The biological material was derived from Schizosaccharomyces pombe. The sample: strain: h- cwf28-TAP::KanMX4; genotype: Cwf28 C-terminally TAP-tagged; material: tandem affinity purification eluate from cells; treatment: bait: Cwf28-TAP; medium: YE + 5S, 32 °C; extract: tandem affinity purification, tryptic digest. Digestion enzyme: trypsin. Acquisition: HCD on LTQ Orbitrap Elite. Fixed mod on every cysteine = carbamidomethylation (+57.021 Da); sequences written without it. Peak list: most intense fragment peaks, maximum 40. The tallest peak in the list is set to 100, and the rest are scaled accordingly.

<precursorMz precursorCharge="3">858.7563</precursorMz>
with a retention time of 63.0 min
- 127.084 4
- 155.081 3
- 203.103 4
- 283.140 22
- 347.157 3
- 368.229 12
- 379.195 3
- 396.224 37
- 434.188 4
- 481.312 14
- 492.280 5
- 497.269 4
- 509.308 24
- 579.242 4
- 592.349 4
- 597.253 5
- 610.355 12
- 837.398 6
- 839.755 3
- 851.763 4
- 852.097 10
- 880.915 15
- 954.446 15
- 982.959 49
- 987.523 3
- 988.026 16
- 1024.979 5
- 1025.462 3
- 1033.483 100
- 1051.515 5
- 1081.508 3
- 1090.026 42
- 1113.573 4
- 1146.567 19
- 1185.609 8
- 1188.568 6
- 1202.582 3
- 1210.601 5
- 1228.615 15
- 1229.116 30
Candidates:
1. GPQLITGFSAEEGVHYQNETIQR [fairly high, 90%]
Theoretical neutral mass: 2573.2510 Da
Precursor mass error: -1.5 ppm
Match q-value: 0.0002
Source protein: Pre-mRNA-splicing factor cwf28 (cwf28, O43031)
Protein's organism: Schizosaccharomyces pombe
Precursor neutral mass: 2573.247 Da
Order not shown by the fragments: A10-V14, Y16-R23
Peak identities:
a2+ 127.084
b2+ 155.081
b3+ 283.140
a4+ 368.229
b4-NH3+ 379.195
b4+ 396.224
a5+ 481.312
b5-NH3+ 492.280
b5+ 509.308
b6-H2O+ 592.349
b6+ 610.355
y14++ 837.398
y22+++ 839.755
y15++ 880.915
y16++ 954.446
y17++ 982.959
y18++ 1033.483
y8+ 1051.515
y19-NH3++ 1081.508
y19++ 1090.026
y20++ 1146.567
y9+ 1188.568
y21++ 1210.601